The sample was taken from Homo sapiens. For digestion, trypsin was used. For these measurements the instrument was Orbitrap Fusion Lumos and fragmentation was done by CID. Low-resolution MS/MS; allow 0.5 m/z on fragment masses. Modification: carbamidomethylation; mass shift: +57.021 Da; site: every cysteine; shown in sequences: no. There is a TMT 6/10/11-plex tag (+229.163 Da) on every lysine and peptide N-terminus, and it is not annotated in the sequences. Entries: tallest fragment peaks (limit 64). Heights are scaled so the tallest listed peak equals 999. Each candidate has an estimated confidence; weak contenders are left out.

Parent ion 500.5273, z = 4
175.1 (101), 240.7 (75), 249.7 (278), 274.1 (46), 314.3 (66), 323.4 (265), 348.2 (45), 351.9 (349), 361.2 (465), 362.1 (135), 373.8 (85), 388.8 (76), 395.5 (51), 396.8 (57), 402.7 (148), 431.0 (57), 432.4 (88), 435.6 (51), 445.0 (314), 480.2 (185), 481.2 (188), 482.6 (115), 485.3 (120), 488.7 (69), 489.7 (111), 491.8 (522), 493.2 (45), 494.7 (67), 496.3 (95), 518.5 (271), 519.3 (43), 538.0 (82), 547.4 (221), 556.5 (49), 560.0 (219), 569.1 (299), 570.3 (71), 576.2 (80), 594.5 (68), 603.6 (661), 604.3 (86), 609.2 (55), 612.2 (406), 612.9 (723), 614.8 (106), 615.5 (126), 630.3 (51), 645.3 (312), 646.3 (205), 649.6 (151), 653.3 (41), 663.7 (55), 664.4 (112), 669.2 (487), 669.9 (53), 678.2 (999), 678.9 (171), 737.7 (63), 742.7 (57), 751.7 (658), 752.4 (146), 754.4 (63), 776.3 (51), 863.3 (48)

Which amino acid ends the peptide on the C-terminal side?
R, that is, arginine.

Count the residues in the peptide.
Length: 13 residues.

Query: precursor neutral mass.
The calculation (m/z − 1.00728) × 4 returns 1998.080 Da.

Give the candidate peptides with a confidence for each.
- KDSVFTSMFHSVR 0.99

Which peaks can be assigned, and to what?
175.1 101 y1+
240.7 75 ?
249.7 278 y4++
274.1 46 y2+
314.3 66 ?
323.4 265 y5++
348.2 45 ?
351.9 349 b2++
361.2 465 y3+
362.1 135 y3+ 13C
373.8 85 ?
388.8 76 y6++
395.5 51 ?
396.8 57 ?
402.7 148 ?
431.0 57 ?
432.4 88 y7++
435.6 51 ?
445.0 314 b4++
480.2 185 y4-H2O+
481.2 188 y4-NH3+
482.6 115 y8++
485.3 120 ?
488.7 69 ?
489.7 111 ?
491.8 522 ?
493.2 45 ?
494.7 67 ?
496.3 95 precursor-H2O++++
518.5 271 b5++
519.3 43 ?
538.0 82 ?
547.4 221 y9-H2O++ or b10+++
556.5 49 y9++
560.0 219 b6-H2O++
569.1 299 b6++
570.3 71 ?
576.2 80 b11+++
594.5 68 ?
603.6 661 ?
604.3 86 ?
609.2 55 ?
612.2 406 b7++
612.9 723 ?
614.8 106 ?
615.5 126 ?
630.3 51 ?
645.3 312 y5+
646.3 205 ?
649.6 151 y11++
653.3 41 ?
663.7 55 ?
664.4 112 ?
669.2 487 ?
669.9 53 ?
678.2 999 b8++
678.9 171 ?
737.7 63 ?
742.7 57 ?
751.7 658 b9++
752.4 146 ?
754.4 63 ?
776.3 51 y6+
863.3 48 ?